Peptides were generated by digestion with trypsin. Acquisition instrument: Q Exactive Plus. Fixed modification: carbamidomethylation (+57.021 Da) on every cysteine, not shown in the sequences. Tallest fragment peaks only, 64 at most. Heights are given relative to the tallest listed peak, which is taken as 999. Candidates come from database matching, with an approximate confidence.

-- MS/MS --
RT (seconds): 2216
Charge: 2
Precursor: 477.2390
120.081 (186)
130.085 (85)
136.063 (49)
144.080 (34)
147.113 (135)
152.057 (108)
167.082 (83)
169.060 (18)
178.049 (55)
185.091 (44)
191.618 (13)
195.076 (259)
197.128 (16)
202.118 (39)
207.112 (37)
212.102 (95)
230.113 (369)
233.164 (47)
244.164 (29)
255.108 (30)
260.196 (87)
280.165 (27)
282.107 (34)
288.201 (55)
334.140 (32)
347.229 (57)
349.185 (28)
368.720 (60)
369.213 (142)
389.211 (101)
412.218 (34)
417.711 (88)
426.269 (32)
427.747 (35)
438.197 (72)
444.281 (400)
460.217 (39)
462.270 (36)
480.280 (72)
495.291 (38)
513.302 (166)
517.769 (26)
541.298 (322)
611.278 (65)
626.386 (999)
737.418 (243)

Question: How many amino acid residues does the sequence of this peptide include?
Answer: A total of 8 residues.

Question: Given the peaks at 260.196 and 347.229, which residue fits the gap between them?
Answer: The gap is 87.033, which matches serine (S), residue mass 87.032.

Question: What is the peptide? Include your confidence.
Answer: TQLS[Phospho]PSIK
Assignment confidence: near certain

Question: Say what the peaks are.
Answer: 130.085: y1-NH3; 147.113: y1; 167.082: int PS-H2O; 185.091: int PS; 202.118: a2; 212.102: b2-H2O; 230.113: b2; 260.196: y2; 347.229: y3; 412.218: b4-H3PO4; 417.711: y7-H2O++; 426.269: y4-H2O; 444.281: y4; 513.302: y5-H3PO4; 611.278: y5; 626.386: y6-H3PO4

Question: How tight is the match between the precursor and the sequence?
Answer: +0.4 ppm, based on a calculated m/z of 477.2388.

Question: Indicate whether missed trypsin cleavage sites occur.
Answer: No site was missed.

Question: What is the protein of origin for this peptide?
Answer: Biorientation of chromosomes in cell division protein 1-like 1 (BOD1L1, Q8NFC6), residues 3016 to 3023.

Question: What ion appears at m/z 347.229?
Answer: m/z 347.229 is due to y3, that is, the last 3 residues (SIK), charge 1+.